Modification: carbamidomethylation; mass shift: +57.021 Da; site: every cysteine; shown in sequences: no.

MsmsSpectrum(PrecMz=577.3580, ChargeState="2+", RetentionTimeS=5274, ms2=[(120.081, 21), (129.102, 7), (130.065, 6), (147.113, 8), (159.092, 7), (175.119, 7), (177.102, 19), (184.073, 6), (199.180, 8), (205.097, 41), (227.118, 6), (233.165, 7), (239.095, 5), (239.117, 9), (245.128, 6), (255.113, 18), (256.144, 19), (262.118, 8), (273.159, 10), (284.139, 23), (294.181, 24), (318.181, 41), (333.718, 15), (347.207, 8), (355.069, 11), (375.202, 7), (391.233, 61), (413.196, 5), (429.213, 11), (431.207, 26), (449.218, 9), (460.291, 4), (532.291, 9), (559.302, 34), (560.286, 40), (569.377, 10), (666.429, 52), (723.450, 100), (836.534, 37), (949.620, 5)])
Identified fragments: 723.450 -> y(7)+; 666.429 -> y(6)+; 205.097 -> b(2)+; 318.181 -> b(3)+; 836.534 -> y(8)+; 120.081 -> imm F; 177.102 -> a(2)+; 333.718 -> y(6)++; 569.377 -> y(5)+; 175.119 -> y(1)+; 949.620 -> y(9)+
Top hit: GFLLGPPLALR, probability 99%
Mods: none
Monoisotopic mass: 1152.7019 Da
Explained intensity: 47%
Bond coverage: 6 of 10
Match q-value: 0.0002
Protein match: adenine phosphoribosyltransferase (A0A0F7SIL2)
Protein positions: 88-98
Taxon: Phaffia rhodozyma
Order not shown by the fragments: G1-F2, P7-L10

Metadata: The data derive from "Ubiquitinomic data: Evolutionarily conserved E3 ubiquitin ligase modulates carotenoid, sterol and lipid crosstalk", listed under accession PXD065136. The biological source of the sample is Phaffia rhodozyma. The sample: strain: CBS 6938; genotype: wild type; material: cells; time: 12 h culture; extract: K-ε-GG ubiquitin remnant peptide enrichment. The peptides come from proteins digested with trypsin. MS instrument: Q Exactive HF-X | fragmentation: HCD.